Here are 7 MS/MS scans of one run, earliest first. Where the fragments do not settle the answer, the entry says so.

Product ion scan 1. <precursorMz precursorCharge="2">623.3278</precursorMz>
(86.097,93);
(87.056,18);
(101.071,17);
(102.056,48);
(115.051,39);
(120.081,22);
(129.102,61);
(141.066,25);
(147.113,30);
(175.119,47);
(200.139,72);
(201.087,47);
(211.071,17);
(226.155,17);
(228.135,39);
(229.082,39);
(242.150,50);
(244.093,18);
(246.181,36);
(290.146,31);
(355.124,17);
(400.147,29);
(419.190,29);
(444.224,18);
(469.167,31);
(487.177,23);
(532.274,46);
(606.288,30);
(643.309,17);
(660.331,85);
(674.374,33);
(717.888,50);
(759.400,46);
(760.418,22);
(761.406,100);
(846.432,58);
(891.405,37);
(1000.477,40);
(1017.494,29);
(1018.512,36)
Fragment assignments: nothing assigned
Interpretation: no peptide assigned

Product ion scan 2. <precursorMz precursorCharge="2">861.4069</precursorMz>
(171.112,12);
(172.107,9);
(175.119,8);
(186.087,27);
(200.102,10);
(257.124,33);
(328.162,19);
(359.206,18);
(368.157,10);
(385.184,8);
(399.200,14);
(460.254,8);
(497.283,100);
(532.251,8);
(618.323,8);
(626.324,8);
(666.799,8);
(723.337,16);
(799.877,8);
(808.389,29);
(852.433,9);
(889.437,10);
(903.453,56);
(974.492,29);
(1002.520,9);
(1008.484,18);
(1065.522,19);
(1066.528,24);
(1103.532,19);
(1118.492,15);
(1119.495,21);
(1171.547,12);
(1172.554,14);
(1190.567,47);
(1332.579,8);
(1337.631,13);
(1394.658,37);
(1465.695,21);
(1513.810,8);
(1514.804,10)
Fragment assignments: 903.45: y9; 1190.57: y12; 1394.66: y14; 257.12: b3; 974.49: y10; 186.09: b2; 1465.70: y15; 328.16: b4; 1103.53: y11; 359.21: y3; 1172.55: y12-H2O; 1337.63: y13; 200.10: internal-AAG; 368.16: b5-NH3; 618.32: y6; 532.25: b6; 460.25: y4; 175.12: y1; 385.18: b5
Interpretation: NAAAGFSEAP(ox)TASATPSR, 70%; something unlisted, 30%

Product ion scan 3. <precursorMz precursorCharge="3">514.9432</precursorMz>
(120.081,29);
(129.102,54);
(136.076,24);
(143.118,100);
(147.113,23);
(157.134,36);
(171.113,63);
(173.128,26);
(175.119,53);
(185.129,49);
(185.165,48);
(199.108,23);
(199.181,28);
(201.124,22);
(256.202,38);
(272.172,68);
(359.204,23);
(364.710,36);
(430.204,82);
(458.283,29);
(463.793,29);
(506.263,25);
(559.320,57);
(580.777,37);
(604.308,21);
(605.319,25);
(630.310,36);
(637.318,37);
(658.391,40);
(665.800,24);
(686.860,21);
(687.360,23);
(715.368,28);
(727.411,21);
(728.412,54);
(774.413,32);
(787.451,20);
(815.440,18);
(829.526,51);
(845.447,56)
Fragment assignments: 143.12: a1; 272.17: y2; 171.11: b1; 559.32: y5; 175.12: y1; 658.39: y6; 256.20: a2; 630.31: y11 2+; 359.20: y3; 687.36: y12 2+ M+1; 686.86: y12 2+
Interpretation: (cam)-LLEDDNKVTVSPR, 75%; something unlisted, 25%

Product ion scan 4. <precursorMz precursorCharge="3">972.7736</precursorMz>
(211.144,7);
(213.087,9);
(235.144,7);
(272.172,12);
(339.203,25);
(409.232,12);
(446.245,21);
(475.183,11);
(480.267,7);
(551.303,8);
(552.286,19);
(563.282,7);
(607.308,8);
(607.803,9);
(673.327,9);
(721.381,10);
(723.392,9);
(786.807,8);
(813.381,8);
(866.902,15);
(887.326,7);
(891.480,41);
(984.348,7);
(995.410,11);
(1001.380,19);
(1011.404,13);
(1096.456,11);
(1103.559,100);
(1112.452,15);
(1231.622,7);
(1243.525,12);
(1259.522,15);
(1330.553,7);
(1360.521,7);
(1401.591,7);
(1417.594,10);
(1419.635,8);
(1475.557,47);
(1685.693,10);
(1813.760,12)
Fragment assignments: 1103.56: y11; 1475.56: b13; 891.48: y9; 339.20: internal-PLQ; 446.25: y9 2+; 552.29: y11 2+; 1001.38: b9; 409.23: y3; 1813.76: b16; 475.18: internal-PDFD; 721.38: y14 2+; 1685.69: b15; 607.80: y12-NH3 2+; 213.09: internal-PD; 723.39: y7; 786.81: b14 2+; 551.30: y5; 607.31: y12-H2O 2+; 1231.62: y12; 984.35: b9-NH3; 480.27: y4; 211.14: internal-PL; 1360.52: b12; 887.33: b8
Interpretation: C(pyrocam)C(cam)DKPATANPDFDPLQPDPATAAAPHR, 35%; something unlisted, 65%

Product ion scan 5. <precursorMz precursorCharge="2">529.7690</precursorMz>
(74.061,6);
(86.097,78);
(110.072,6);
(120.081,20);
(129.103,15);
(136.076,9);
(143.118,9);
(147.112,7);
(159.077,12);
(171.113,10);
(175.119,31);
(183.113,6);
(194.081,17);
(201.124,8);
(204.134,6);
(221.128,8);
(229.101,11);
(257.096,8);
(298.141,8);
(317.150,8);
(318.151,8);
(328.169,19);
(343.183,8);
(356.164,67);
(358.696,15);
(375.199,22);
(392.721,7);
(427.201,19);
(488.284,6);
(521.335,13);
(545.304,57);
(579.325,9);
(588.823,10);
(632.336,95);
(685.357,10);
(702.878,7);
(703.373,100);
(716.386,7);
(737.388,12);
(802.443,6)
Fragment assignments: 703.37: y7; 632.34: y6; 86.10: imm(L/I); 356.16: b3; 545.30: y5; 175.12: y1; 375.20: y3; 328.17: a3; 427.20: b4; 159.08: internal-AS; 229.10: a2; 685.36: y7-H2O; 171.11: internal-VA; 143.12: internal-VA-CO; 343.18: y7-H2O 2+; 257.10: b2; 392.72: y8-H2O 2+; 802.44: y8; 488.28: y4
Interpretation: C(pyrocam)LVASGLAER, 75%; something unlisted, 25%

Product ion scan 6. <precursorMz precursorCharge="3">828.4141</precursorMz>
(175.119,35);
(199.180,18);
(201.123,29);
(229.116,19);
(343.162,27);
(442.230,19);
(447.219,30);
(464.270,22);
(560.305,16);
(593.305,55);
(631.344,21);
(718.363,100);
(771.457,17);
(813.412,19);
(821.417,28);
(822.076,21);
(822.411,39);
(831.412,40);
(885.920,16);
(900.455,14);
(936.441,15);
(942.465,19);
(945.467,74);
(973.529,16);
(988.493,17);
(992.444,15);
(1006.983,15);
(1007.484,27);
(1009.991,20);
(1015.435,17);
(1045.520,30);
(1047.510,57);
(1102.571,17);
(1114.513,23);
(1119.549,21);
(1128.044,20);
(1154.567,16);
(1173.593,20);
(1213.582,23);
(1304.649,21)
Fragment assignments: 718.36: y12 2+; 945.47: b16 2+; 1047.51: b9; 593.31: y5; 831.41: b14 2+; 822.41: p-NH3 3+; 175.12: y1; 1045.52: b18 2+; 201.12: internal-DL-CO; 821.42: y7; 1007.48: y17 2+ M+1; 822.08: p-H2O 3+; 1119.55: y19-NH3 2+; 1128.04: y19 2+; 1009.99: b17 2+; 229.12: internal-DL; 942.47: y16 2+; 885.92: y15 2+; 1154.57: b20 2+; 936.44: y8; 1006.98: y17 2+
Interpretation: ARLEELGYDLTREDLDEAFAR selected as M+1, 99%

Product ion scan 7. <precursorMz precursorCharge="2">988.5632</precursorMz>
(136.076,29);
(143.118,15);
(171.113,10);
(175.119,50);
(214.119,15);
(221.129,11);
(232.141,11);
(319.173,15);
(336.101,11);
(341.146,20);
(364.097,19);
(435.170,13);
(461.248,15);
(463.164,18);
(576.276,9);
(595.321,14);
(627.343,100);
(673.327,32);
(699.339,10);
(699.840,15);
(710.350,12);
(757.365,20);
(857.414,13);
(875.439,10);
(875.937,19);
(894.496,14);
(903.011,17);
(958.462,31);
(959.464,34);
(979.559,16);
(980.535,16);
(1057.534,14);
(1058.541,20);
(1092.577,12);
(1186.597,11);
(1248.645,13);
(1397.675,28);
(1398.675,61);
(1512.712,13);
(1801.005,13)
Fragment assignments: 627.34: y10 2+; 175.12: y1; 757.37: y6; 903.01: y15 2+; 143.12: a2; 894.50: y15-NH3 2+; 1801.01: b16; 171.11: b2
Interpretation: AVPLLLDLLNRPC(cam)PVER selected as M+1, 75%; something unlisted, 25%

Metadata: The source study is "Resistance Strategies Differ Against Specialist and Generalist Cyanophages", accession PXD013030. Sample conditions: organism: Synechococcus; treatment: cyanophage infection. Enzymatic digestion was performed using trypsin. Instrument = Q Exactive; fragmentation = HCD.